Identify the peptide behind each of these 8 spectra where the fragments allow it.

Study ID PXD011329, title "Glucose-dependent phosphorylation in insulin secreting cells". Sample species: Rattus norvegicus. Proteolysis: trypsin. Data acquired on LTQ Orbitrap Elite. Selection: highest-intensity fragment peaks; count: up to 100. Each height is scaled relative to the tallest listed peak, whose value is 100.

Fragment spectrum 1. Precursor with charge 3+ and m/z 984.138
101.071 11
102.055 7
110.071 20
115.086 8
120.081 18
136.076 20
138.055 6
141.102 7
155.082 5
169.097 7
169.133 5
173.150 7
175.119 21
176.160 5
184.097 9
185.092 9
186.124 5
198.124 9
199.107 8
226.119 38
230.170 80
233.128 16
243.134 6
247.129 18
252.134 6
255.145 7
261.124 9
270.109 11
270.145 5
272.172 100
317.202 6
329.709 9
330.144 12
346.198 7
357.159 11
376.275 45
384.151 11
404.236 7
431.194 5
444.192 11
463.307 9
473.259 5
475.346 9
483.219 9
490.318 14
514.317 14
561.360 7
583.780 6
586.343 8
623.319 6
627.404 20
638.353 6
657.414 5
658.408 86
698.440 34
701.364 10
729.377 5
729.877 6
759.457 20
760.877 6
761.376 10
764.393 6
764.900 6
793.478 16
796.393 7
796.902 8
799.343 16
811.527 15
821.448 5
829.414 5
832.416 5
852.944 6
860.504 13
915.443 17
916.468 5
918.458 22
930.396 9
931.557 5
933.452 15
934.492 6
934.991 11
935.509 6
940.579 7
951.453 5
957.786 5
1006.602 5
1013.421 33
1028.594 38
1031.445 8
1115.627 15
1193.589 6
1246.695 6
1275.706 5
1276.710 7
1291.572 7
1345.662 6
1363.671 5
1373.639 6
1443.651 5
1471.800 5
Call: [TMT6plex]-SSS[Phospho]LDMTPYSTPQMSPATTPANK[TMT6plex]
Confidence in the match: very likely, 90%
Also possible: [TMT6plex]-SS[Phospho]SLDMTPYSTPQMSPATTPANK[TMT6plex] - long shot, 5%
Modified residues: a TMT 6/10/11-plex tag on the N-terminus, phosphorylation on S3 and a TMT 6/10/11-plex tag on K23
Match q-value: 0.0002
Organism: Rattus norvegicus
Ion assignments, assuming the first: imm(Q) = 101.071; imm(Y) = 136.076; whole tag = 230.170; internal PAT-18 = 252.134; internal PAT = 270.145; b1 = 317.202; y4(2+) = 329.709; internal PQM = 357.159; y1 = 376.275; b2 = 404.236; internal PQMS = 444.192; b3-98 = 473.259; y2 = 490.318; y3 = 561.360; b4-98 = 586.343; y4 = 658.408; b5-98 = 701.364; y5 = 759.457; b5 = 799.343; b6-98 = 832.416; y6 = 860.504; b6 = 930.396; b7-98 = 933.452; b7-18 = 1013.421; y8 = 1028.594; b7 = 1031.445; y9 = 1115.627; b9-98 = 1193.589; y12 = 1471.800

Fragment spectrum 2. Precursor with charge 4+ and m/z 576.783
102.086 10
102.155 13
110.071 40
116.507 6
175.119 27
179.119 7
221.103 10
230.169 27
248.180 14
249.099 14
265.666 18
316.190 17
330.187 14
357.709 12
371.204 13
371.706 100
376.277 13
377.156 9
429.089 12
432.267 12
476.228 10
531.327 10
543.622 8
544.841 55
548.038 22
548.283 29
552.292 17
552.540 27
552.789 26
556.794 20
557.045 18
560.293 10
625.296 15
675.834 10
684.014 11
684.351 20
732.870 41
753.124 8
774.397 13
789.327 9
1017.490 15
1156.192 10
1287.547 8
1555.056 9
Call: [TMT6plex]-SGRET[Phospho]PPPRPSHAFSSER
Confidence in the match: very likely, 90%
Modified residues: a TMT 6/10/11-plex tag on the N-terminus and phosphorylation on T5
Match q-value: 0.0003
Organism: Rattus norvegicus
Ion assignments: imm(H) = 110.071; y1 = 175.119; whole tag = 230.169; b3(2+) = 265.666; b4(2+) = 330.187; b5-98(2+) = 371.706; precursor-98(4+) = 552.292; precursor-98(4+) isotope = 552.540; precursor-98(4+) 2nd isotope = 552.789; y5 = 625.296; y12-17(2+) = 675.834; y12(2+) = 684.351; y13(2+) = 732.870; y14-98(2+) = 774.397; y9 = 1017.490

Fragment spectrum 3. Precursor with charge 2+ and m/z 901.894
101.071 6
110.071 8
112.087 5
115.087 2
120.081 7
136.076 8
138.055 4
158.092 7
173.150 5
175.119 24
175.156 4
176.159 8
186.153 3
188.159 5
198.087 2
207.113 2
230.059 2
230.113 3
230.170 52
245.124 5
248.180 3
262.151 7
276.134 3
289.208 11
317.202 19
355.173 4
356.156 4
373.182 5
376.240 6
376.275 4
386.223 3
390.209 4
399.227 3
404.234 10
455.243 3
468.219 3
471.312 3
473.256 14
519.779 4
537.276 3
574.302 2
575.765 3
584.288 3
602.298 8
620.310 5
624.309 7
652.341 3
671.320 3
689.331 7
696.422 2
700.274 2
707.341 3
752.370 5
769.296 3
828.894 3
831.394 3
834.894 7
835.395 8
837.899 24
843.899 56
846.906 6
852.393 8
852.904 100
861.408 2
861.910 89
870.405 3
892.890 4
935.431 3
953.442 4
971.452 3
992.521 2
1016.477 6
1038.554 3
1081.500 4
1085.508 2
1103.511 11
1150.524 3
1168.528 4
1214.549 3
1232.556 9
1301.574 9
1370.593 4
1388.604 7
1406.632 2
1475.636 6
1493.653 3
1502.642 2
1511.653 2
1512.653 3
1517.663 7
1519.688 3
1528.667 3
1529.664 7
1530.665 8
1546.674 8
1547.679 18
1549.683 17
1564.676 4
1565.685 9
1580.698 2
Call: [TMT6plex]-SSS[Phospho]ESYTQSFQSR
Confidence in the match: near certain, 98%
Modified residues: a TMT 6/10/11-plex tag on the N-terminus and phosphorylation on S3
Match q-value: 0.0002
Organism: Rattus norvegicus
Ion assignments: imm(Q) = 101.071; imm(R-17) = 112.087; imm(F) = 120.081; imm(Y) = 136.076; y1-17 = 158.092; y1 = 175.119; internal TQ = 230.113; whole tag = 230.170; y2-17 = 245.124; y2 = 262.151; internal FQ = 276.134; a1 = 289.208; b1 = 317.202; y3-17 = 373.182; a2 = 376.240; b2-18 = 386.223; y3 = 390.209; b2 = 404.234; b3-98 = 473.256; y4 = 537.276; b4-98 = 602.298; y5 = 624.309; b5-98 = 689.331; b4 = 700.274; y6 = 752.370; b5-18 = 769.296; b6-98 = 852.393; precursor-98(2+) = 852.904; precursor-18(2+) = 892.890; b7-98 = 953.442; y8 = 1016.477; b8-98 = 1081.500; y9-18 = 1085.508; y9 = 1103.511; b9-98 = 1168.528; y10-18 = 1214.549; y10 = 1232.556; y11-98 = 1301.574; y12-98 = 1388.604

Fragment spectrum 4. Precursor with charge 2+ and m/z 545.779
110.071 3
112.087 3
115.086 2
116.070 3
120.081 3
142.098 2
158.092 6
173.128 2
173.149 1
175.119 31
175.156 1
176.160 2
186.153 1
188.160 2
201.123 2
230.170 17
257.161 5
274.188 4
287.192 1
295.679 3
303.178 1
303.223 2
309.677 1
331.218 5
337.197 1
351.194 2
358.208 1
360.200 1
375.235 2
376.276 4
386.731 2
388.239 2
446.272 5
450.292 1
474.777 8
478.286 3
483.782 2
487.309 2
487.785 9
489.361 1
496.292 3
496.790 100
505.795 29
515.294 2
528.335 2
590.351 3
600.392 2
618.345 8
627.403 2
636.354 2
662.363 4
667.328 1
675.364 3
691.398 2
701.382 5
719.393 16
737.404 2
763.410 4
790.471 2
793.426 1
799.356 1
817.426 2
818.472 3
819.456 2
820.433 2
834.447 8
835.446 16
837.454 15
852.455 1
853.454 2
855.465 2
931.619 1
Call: [TMT6plex]-TFS[Phospho]ATVR
Confidence in the match: near certain, 99%
Modified residues: a TMT 6/10/11-plex tag on the N-terminus and phosphorylation on S3
Organism: Rattus norvegicus
Ion assignments: imm(R-17) = 112.087; imm(F) = 120.081; y1-17 = 158.092; internal TV-28 = 173.128; y1 = 175.119; internal TV = 201.123; whole tag = 230.170; y2-17 = 257.161; y2 = 274.188; a1 = 303.223; b1 = 331.218; y3-17 = 358.208; y3 = 375.235; y4 = 446.272; a2 = 450.292; b2 = 478.286; precursor-98(2+) = 496.790; y5-98 = 515.294; b4-98 = 618.345; y6-98 = 662.363; b5-98 = 719.393; b5-18 = 799.356

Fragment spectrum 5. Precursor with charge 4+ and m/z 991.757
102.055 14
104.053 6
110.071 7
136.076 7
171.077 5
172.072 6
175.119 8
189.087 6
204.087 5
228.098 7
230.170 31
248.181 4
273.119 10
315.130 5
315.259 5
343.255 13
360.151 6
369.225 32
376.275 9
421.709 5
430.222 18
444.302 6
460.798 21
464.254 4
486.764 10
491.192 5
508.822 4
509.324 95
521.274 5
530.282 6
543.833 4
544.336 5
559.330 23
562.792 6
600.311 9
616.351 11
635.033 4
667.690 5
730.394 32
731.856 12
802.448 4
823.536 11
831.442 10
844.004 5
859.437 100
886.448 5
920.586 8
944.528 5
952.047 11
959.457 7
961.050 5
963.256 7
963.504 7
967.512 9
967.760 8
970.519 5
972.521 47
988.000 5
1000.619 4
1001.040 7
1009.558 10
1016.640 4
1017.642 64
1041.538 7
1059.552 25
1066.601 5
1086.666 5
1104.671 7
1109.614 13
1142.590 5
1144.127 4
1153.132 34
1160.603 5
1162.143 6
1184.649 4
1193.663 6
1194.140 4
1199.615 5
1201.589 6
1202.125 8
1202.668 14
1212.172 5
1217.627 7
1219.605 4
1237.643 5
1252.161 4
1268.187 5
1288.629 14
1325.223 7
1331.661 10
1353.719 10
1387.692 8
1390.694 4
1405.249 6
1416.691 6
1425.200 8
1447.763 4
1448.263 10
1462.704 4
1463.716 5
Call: [TMT6plex]-ITDGNEISTGNMVSSIDSEK[TMT6plex]QDS[Phospho]PPPK[TMT6plex]PPR
Confidence in the match: near certain, 98%
Modified residues: a TMT 6/10/11-plex tag on the N-terminus, a TMT 6/10/11-plex tag on K20, phosphorylation on S23 and a TMT 6/10/11-plex tag on K27
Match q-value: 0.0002
Ion assignments: imm(E) = 102.055; imm(M) = 104.053; internal ST-18 = 171.077; internal GN = 172.072; y1 = 175.119; internal ST = 189.087; whole tag = 230.170; internal TGN = 273.119; a1 = 315.259; b1 = 343.255; internal STGN = 360.151; y3 = 369.225; b2 = 444.302; y6(2+) = 460.798; y7(2+) = 509.324; y8-98(2+) = 543.833; y8-98(2+) isotope = 544.336; b3 = 559.330; b4 = 616.351; y13(3+) = 667.690; b5 = 730.394; y5 = 823.536; a6 = 831.442; y11-98(2+) = 844.004; b6 = 859.437; y6 = 920.586; a7 = 944.528; y13-98(2+) = 952.047; b7 = 972.521; y7-17 = 1000.619; y13(2+) = 1001.040; y14-98(2+) = 1009.558; y7 = 1017.642; b8-18 = 1041.538; b8 = 1059.552; y8-98 = 1086.666; y16-98(2+) = 1109.614; b9-18 = 1142.590; y17-98(2+) = 1153.132; b9 = 1160.603; y8 = 1184.649; b10-18 = 1199.615; y17(2+) = 1202.125; y18-98(2+) = 1202.668; b10 = 1217.627; y19-98(2+) = 1268.187; b11 = 1331.661; y21-98(2+) = 1353.719; b22(2+) = 1390.694; b23-98(2+) = 1425.200; y23-98(2+) = 1447.763; y23-98(2+) isotope = 1448.263; b12 = 1462.704; b12 isotope = 1463.716

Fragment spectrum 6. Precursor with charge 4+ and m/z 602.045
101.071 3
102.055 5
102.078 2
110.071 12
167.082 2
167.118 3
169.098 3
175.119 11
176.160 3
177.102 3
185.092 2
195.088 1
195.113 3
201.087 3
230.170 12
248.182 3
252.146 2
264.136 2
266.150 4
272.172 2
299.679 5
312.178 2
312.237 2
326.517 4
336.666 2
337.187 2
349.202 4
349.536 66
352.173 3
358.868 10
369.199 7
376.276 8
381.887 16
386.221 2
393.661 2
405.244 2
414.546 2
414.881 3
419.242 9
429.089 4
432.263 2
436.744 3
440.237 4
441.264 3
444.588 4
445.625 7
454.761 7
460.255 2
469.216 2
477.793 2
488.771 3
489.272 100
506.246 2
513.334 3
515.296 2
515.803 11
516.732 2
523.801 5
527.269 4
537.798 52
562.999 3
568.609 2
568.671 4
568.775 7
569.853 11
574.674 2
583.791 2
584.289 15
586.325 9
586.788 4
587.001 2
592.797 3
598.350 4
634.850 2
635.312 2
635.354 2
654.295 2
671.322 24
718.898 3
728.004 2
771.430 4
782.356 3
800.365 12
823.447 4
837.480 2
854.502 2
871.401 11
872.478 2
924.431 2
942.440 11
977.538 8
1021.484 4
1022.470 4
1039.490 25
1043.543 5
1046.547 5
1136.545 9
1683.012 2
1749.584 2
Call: [TMT6plex]-RPDAPAAS[Phospho]PPPPAAESGSAGHR
Confidence in the match: near certain, 99%
Modified residues: a TMT 6/10/11-plex tag on the N-terminus and phosphorylation on S8
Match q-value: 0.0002
Organism: Rattus norvegicus
Ion assignments: imm(E) = 102.055; imm(H) = 110.071; internal PP-28 = 167.118; internal AP = 169.098; y1 = 175.119; internal GH = 195.088; internal PP = 195.113; internal AE = 201.087; whole tag = 230.170; y5(2+) = 264.136; internal PPA = 266.150; b3(2+) = 299.679; y2 = 312.178; internal PPAA = 337.187; y3-17 = 352.173; y3 = 369.199; b6(2+) = 419.242; y4 = 440.237; b7(2+) = 454.761; internal PPPPA = 460.255; b8-98(2+) = 489.272; y5 = 527.269; b9-98(2+) = 537.798; y12(2+) = 568.775; y6 = 584.289; b10-98(2+) = 586.325; b9(2+) = 586.788; b3 = 598.350; b11-98(2+) = 634.850; b10(2+) = 635.312; b11-98(2+) isotope = 635.354; y7-17 = 654.295; y7 = 671.322; b13-98(2+) = 718.898; y8-18 = 782.356; y8 = 800.365; b6 = 837.480; y9 = 871.401; y10-18 = 924.431; y10 = 942.440; b8-98 = 977.538; y11-18 = 1021.484; y11-17 = 1022.470; y11 = 1039.490; y12 = 1136.545

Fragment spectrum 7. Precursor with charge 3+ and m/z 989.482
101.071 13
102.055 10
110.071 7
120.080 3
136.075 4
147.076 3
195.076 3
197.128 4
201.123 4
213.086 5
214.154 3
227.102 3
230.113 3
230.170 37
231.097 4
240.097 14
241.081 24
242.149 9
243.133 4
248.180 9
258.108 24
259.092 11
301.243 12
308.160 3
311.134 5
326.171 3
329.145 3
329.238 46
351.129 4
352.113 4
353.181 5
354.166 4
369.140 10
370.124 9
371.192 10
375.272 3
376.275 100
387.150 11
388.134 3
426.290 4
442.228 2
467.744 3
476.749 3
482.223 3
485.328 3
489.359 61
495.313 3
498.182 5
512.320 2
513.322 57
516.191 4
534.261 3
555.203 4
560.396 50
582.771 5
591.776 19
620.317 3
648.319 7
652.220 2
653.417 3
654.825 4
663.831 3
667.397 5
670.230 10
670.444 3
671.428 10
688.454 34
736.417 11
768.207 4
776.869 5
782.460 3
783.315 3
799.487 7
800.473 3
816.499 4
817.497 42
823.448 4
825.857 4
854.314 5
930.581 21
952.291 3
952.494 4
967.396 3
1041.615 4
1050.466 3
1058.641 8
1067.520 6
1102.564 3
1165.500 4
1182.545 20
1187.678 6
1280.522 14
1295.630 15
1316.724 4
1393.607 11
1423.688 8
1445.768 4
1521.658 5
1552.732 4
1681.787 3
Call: [TMT6plex]-VPSPGS[Phospho]SEDDLQEEEQLEQAIK[TMT6plex]
Confidence in the match: likely, 65%
Also possible: [TMT6plex]-VPSPGSS[Phospho]EDDLQEEEQLEQAIK[TMT6plex] - long shot, 30%
Organism: Rattus norvegicus
Ion assignments, assuming the first: imm(Q) = 101.071; imm(E) = 102.055; internal LQ-28 = 214.154; internal QE-28 = 230.113; whole tag = 230.170; internal EE-28 = 231.097; internal QE-18 = 240.097; internal EE-18 = 241.081; internal LQ = 242.149; internal LE = 243.133; internal QE = 258.108; internal EE = 259.092; a1 = 301.243; internal EQA-18 = 311.134; internal EQA = 329.145; b1 = 329.238; internal LQE-18 = 353.181; internal QEE-18 = 369.140; internal EEE-18 = 370.124; internal LQE = 371.192; y1 = 376.275; internal QEE = 387.150; internal EEE = 388.134; b2 = 426.290; internal LEQA = 442.228; a3 = 485.328; y2 = 489.359; b3-18 = 495.313; b3 = 513.322; internal QEEE = 516.191; y3 = 560.396; b5 = 667.397; y4-18 = 670.444; y4-17 = 671.428; y4 = 688.454; b6-98 = 736.417; y5-18 = 799.487; y5-17 = 800.473; y5 = 817.497; b7-98 = 823.448; y6 = 930.581; b8-98 = 952.494; y7-17 = 1041.615; b8 = 1050.466; y7 = 1058.641; b9-98 = 1067.520; b9 = 1165.500; b10-98 = 1182.545; y8 = 1187.678; b10 = 1280.522; b11-98 = 1295.630; y9 = 1316.724; b11 = 1393.607; b12-98 = 1423.688; y10 = 1445.768; b12 = 1521.658; b13-98 = 1552.732; b14-98 = 1681.787

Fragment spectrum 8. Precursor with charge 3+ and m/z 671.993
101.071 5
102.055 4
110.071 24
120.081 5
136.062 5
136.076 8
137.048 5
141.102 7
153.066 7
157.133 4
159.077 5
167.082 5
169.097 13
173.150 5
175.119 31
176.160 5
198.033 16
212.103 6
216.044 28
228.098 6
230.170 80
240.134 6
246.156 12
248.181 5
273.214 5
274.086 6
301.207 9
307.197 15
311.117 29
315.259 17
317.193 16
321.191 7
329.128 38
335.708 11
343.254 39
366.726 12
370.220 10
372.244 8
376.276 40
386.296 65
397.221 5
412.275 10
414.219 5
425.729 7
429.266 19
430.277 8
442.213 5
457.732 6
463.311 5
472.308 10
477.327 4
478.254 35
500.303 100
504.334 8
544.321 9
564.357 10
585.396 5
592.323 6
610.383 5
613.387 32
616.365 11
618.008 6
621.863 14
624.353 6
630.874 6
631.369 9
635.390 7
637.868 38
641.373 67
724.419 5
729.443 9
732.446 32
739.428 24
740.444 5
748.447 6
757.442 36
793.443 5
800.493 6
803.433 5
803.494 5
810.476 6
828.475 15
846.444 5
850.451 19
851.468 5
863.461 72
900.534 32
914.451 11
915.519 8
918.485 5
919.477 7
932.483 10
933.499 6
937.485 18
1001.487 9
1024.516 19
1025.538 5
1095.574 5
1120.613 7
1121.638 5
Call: [TMT6plex]-AAGALGSASSGS[Phospho]M[Oxidation]PNLAAR
Confidence in the match: likely, 80%
Also possible: [TMT6plex]-AAGALGSASS[Phospho]GSM[Oxidation]PNLAAR - long shot, 15%
Ion assignments, assuming the first: y1 = 175.119; whole tag = 230.170; y2 = 246.156; a1 = 273.214; b1 = 301.207; y3 = 317.193; y6(2+) = 321.191; b2 = 372.244; b3 = 429.266; y4 = 430.277; y9-98(2+) = 457.732; a4 = 472.308; b4 = 500.303; y5 = 544.321; a5 = 585.396; b5 = 613.387; y6-17 = 624.353; y6 = 641.373; a7 = 729.443; b7-18 = 739.428; b7 = 757.442; b8 = 828.475; y9-98 = 914.451; y10-98 = 1001.487